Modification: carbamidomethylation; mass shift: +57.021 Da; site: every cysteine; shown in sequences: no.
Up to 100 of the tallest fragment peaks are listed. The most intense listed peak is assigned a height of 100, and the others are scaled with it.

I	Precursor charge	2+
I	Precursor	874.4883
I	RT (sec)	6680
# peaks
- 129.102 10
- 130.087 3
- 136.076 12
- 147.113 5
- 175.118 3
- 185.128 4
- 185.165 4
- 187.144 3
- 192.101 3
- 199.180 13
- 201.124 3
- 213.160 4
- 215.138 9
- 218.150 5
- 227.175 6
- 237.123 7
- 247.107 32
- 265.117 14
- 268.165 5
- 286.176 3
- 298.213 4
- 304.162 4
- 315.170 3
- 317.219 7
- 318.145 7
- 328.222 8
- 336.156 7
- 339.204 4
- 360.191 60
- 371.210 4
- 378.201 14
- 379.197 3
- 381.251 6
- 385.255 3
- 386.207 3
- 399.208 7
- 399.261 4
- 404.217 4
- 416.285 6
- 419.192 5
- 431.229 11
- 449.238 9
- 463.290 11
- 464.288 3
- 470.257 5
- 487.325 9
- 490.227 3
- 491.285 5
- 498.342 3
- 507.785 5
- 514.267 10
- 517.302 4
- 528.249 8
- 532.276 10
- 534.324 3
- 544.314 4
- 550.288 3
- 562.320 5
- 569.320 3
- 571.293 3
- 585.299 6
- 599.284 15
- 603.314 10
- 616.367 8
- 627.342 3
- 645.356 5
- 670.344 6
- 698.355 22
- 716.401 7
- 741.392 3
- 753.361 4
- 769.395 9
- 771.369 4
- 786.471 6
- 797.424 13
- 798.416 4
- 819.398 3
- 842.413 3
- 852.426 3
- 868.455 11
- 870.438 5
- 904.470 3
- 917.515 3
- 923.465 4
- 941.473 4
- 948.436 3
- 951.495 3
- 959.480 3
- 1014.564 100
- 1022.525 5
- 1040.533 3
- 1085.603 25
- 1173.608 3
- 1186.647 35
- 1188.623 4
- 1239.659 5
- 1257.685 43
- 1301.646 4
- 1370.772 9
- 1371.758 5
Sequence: YTLIATAPMGIEAVVAK
Match probability: 99%
Runners-up: none
Chemical formula: C80H134N18O23S
Mass error: +1.7 ppm
Bonds covered: 14 of 16
Protein: Methylase with RNA interaction domain (BATR1942_08940, A0ABM5LXW3)
Residues: 4-20
Order not fixed by the main ion series: Y1-T2, G10-I11
Explained peaks: 129.10 (y1-H2O); 130.09 (y1-NH3); 136.08 (imm Y); 147.11 (y1); 185.13 (internal IA); 187.14 (internal TL-CO); 199.18 (internal LI-CO); 201.12 (y2-NH3); 215.14 (internal TL); 218.15 (y2); 227.18 (internal LI); 237.12 (a2); 247.11 (b2-H2O); 265.12 (b2); 268.17 (internal IAT-H2O); 286.18 (internal IAT); 298.21 (internal LIA); 317.22 (y3); 328.22 (internal TLI); 360.19 (b3-H2O); 378.20 (b3); 399.21 (internal PMGI); 399.26 (y4-NH3); 416.29 (y4); 463.29 (a4); 487.33 (y5); 491.29 (b4); 507.79 (y10++); 528.25 (internal PMGIE); 534.32 (a5); 544.31 (b5-H2O); 562.32 (b5); 599.28 (internal PMGIEA); 616.37 (y6); 645.36 (b6-H2O); 716.40 (b7-H2O); 786.47 (y8); 917.52 (y9); 1014.56 (y10); 1085.60 (y11); 1186.65 (y12); 1257.69 (y13); 1370.77 (y14)

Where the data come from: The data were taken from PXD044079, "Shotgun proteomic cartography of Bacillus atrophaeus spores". The sample material stems from Bacillus atrophaeus ATCC 9372. Experimental condition: strain: ATCC 9372; material: spores; extract: SDS-PAGE single band, trypsin digest. Proteolysis was carried out with trypsin. Data were collected on Q Exactive HF.